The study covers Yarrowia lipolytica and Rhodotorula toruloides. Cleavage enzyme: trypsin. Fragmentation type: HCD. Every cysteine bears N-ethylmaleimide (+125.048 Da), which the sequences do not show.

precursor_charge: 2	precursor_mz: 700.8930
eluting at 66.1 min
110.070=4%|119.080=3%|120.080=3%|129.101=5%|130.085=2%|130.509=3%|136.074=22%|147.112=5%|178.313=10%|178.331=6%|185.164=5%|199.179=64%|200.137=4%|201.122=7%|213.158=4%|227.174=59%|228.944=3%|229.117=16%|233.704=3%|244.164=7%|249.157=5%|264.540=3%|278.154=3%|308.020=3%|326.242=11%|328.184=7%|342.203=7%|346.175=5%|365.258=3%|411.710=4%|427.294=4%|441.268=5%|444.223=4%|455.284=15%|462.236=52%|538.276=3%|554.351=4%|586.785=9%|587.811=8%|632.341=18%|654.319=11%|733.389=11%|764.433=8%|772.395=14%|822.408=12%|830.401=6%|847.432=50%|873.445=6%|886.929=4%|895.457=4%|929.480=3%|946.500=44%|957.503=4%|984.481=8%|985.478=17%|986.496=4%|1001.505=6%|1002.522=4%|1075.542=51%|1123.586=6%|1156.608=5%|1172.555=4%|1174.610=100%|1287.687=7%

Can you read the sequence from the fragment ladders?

The precursor is at m/z 700.8930, its charge is 2+, and its neutral mass is 1399.771 Da.

Reading the y ions from the C-terminus, with water plus a proton (19.018) as the start:
y1 147.112: +128.094 = K
y2 278.154: +131.042 = M
y4 462.236: +184.082 = a gap consistent with P + S
y6 632.341: +170.105 = a gap consistent with A + V, or G + L/I
y7 733.389: +101.048 = T
y8 847.432: +114.043 = N
y9 946.500: +99.068 = V
y10 1075.542: +129.042 = E
y11 1174.610: +99.068 = V
y12 1287.687: +113.077 = L/I
MH+ - last y ion: 113.09 = L/I

b series, reading in from the N-terminus, initial value a proton (1.007):
b2 227.174: +226.167 = maybe L/I + L/I
b3 326.242: +99.068 = V
b4 455.284: +129.042 = E
b5 554.351: +99.067 = V

What the steps support is LLVEVNT(170.105 Da)(184.082 Da)MK; they leave the rest open. L = Leu or Ile.

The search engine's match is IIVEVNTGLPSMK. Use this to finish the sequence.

Gap 170.105 -> GL (170.106)
Gap 184.082 -> PS (184.085)
The peptide's calculated mass is 1399.774 Da.

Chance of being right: 99%
Annotation:
- 147.11: y1
- 278.15: y2
- 462.24: y4
- 632.34: y6
- 733.39: y7
- 847.43: y8
- 946.50: y9
- 1075.54: y10
- 538.28: y10(2+)
- 1174.61: y11
- 587.81: y11(2+)
- 1287.69: y12
- 227.17: b2
- 326.24: b3
- 455.28: b4
- 554.35: b5
- 129.10: y1-H2O
- 130.09: y1-NH3
- 444.22: y4-H2O
- 830.40: y8-NH3
- 929.48: y9-NH3
- 1156.61: y11-H2O
- 199.18: a2
- 185.16: IV-CO internal
- 201.12: VE-CO internal
- 213.16: IV internal
- 229.12: VE internal
- 328.18: VEV internal
- 342.20: IVE internal
- 441.27: IVEV internal